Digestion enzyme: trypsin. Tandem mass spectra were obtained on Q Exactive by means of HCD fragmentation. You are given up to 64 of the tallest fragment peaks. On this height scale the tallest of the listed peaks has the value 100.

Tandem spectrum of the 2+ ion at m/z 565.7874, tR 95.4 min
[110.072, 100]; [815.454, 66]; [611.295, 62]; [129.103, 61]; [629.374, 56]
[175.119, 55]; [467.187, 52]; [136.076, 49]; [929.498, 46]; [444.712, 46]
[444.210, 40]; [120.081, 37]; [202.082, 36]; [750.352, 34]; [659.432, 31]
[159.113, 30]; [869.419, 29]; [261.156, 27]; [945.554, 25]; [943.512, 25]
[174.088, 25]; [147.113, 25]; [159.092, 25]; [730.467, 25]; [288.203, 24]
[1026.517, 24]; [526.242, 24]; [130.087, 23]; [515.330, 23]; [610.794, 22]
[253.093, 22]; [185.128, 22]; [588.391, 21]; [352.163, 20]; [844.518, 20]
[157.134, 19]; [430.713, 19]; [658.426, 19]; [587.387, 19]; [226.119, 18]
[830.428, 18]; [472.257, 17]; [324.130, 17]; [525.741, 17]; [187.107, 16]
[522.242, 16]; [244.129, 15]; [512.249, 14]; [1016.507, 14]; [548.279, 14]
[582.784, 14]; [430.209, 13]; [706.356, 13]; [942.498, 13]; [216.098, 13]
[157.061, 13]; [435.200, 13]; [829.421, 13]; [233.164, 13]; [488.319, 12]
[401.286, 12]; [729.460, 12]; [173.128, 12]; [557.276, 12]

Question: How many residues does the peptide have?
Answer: 9 residues.

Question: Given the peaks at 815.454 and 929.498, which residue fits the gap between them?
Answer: The step is 114.044; asparagine (N) has residue mass 114.043 and matches it.

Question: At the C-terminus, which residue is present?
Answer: That is arginine (R).

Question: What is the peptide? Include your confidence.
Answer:
- NSNWNNLIR (prob. 99%)

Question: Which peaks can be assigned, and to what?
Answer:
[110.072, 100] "none"; [815.454, 66] "y6+"; [611.295, 62] "none"; [129.103, 61] "none"; [629.374, 56] "y5+"
[175.119, 55] "y1+"; [467.187, 52] "none"; [136.076, 49] "none"; [929.498, 46] "y7+"; [444.712, 46] "none"
[444.210, 40] "none"; [120.081, 37] "none"; [202.082, 36] "b2+"; [750.352, 34] "none"; [659.432, 31] "none"
[159.113, 30] "none"; [869.419, 29] "none"; [261.156, 27] "none"; [945.554, 25] "none"; [943.512, 25] "none"
[174.088, 25] "a2+"; [147.113, 25] "none"; [159.092, 25] "imm(W)"; [730.467, 25] "none"; [288.203, 24] "y2+"
[1026.517, 24] "none"; [526.242, 24] "none"; [130.087, 23] "none"; [515.330, 23] "y4+"; [610.794, 22] "none"
[253.093, 22] "none"; [185.128, 22] "none"; [588.391, 21] "none"; [352.163, 20] "none"; [844.518, 20] "none"
[157.134, 19] "none"; [430.713, 19] "none"; [658.426, 19] "none"; [587.387, 19] "none"; [226.119, 18] "none"
[830.428, 18] "none"; [472.257, 17] "none"; [324.130, 17] "none"; [525.741, 17] "none"; [187.107, 16] "none"
[522.242, 16] "none"; [244.129, 15] "none"; [512.249, 14] "none"; [1016.507, 14] "none"; [548.279, 14] "none"
[582.784, 14] "none"; [430.209, 13] "none"; [706.356, 13] "none"; [942.498, 13] "none"; [216.098, 13] "none"
[157.061, 13] "none"; [435.200, 13] "none"; [829.421, 13] "none"; [233.164, 13] "none"; [488.319, 12] "none"
[401.286, 12] "y3+"; [729.460, 12] "none"; [173.128, 12] "none"; [557.276, 12] "precursor-NH3++"
Probable co-eluting peptide: LATNAAVTVLR, charge 2, m/z 564.84; its peaks: 185.13 -> b2+, 488.32 -> y4+, 587.39 -> y5+, 658.43 -> y6+, 729.46 -> y7+